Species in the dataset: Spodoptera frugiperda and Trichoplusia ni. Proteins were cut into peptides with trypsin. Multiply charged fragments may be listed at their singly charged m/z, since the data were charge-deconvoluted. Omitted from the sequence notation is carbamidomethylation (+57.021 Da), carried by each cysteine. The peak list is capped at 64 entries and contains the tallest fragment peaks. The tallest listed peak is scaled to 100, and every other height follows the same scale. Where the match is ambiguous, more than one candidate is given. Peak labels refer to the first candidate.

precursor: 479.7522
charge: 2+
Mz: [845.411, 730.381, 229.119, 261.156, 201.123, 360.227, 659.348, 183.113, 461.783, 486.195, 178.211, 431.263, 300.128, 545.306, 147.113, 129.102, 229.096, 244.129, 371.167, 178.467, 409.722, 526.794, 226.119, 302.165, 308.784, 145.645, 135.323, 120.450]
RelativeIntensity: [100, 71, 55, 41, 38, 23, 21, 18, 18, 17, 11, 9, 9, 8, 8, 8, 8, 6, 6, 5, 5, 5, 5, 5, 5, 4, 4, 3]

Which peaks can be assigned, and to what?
{"y1": 147.113, "y2": 261.156, "y3": 360.227, "y4": 431.263, "y5": 545.306, "y6": 659.348, "y7": 730.381, "y8": 845.411, "b2": 229.119, "y1-H2O": 129.102, "y2-NH3": 244.129, "a2": 201.123, "int ANN": 300.128, "int ANNA": 371.167}

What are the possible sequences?
1. LDANNAVNK - firm, 99%

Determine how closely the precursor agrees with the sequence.
Against the calculated m/z of 479.7513, the error is +2.0 ppm.

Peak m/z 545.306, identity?
m/z 545.306 is y5: the last 5 residues (NAVNK), charge 1+.

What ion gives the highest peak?
m/z 845.411 corresponds to y8, i.e. the last 8 residues (DANNAVNK), charge 1+.